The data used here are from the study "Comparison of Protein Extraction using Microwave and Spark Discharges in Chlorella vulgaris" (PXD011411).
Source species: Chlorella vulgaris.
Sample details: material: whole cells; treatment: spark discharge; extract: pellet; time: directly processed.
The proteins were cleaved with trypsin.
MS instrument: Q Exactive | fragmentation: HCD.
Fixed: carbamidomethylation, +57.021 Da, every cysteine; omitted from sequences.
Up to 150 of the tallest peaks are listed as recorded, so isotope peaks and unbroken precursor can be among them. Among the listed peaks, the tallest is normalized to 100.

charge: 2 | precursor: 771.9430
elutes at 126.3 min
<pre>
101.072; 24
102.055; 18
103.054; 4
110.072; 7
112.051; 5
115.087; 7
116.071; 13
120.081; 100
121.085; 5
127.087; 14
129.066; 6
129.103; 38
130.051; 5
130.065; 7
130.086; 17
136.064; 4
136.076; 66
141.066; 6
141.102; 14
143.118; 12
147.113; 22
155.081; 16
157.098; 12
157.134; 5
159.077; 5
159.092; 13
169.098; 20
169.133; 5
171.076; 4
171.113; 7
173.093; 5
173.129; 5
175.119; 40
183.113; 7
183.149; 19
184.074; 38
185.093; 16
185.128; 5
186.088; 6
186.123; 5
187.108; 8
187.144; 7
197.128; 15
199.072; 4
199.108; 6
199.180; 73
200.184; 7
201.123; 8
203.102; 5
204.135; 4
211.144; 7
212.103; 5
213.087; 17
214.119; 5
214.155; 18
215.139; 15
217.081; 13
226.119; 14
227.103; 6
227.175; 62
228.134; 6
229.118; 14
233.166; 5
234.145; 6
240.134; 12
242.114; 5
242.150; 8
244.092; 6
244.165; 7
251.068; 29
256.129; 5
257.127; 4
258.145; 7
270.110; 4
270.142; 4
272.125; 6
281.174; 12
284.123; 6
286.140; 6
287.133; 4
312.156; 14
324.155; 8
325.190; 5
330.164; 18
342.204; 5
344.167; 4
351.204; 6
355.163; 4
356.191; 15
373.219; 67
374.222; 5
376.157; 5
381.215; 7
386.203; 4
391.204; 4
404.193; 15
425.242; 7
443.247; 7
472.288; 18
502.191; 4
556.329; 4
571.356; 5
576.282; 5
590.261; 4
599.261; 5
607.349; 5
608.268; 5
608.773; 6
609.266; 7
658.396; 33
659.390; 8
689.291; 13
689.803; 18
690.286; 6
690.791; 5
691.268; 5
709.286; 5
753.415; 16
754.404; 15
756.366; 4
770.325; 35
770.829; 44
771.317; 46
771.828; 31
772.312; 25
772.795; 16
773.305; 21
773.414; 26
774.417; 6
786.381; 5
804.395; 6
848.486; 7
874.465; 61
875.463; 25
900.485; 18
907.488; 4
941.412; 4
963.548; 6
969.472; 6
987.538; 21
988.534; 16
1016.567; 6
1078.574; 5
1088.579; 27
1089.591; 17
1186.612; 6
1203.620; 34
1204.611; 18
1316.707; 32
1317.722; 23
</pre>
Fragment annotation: 175.119 y1 +R, 373.219 y3 +PT, 472.288 y4 +V, 571.356 y5 +V, 658.396 y6 +S, 874.465 y8 +TD, 987.538 y9 +L, 1088.579 y10 +T, 1203.620 y11 +D, 1316.707 y12 +L, 227.175 b2 +LL, 556.329 b5 +LDT, 356.191 y3-NH3, 199.180 a2, 312.156 internal LDT-H2O, 330.164 internal LDT, 342.204 internal LLD, 443.247 internal LLDT, 200.184 a2 13C, 374.222 y3 13C, 875.463 y8 13C, 988.534 y9 13C, 1089.591 y10 13C, 1317.722 y12 13C
Best candidate: LLLDTLTDSVVPTR
How sure: 99%
Modifications: none | Calculated mass: 1541.8665 Da | Mass error: +3.2 ppm | Backbone bonds with an ion: 10 of 13 | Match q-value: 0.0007 | From protein: RNA-editing substrate-binding complex 6 protein domain-containing protein (D9Q98_008366, A0A9D4TGL6) | Taxon: Chlorella vulgaris | Precursor neutral mass: 1541.871 Da | Order taken from the database: T7-D8, P12-T13